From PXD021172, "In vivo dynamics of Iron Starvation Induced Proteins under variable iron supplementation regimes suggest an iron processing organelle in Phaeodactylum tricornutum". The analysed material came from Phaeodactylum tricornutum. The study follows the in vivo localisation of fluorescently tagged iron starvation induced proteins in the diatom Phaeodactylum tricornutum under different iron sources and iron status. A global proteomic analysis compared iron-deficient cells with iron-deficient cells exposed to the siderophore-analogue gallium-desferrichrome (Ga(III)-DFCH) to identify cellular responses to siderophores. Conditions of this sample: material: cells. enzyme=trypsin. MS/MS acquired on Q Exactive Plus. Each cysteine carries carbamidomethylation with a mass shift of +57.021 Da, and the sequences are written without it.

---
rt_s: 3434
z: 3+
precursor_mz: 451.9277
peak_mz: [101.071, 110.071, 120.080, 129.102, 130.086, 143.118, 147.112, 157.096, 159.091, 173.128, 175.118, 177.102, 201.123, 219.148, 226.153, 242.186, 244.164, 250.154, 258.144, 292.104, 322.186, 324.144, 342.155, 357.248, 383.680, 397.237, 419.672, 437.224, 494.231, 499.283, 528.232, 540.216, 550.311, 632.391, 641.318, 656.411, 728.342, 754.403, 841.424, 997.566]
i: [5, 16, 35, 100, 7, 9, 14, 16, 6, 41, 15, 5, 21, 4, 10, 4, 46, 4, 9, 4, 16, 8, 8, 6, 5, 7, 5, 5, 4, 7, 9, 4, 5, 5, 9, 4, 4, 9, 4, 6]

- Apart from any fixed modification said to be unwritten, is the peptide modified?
  No, nothing to report.

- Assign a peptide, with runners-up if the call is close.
  1) GVTVGFHWLLPK [0.99]

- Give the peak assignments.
  147.112,y1
244.164,y2
357.248,y3
656.411,y5
397.237,y6^2
997.566,y8
499.283,y8^2
157.096,b2
258.144,b3
130.086,y1-NH3
226.153,y2-H2O
129.102,a2
173.128,internal VT-CO
201.123,internal VT
324.144,internal HW
342.155,internal GFH
437.224,internal HWL
528.232,internal GFHW
550.311,internal HWLL
110.071,immonium H
120.080,immonium F
159.091,immonium W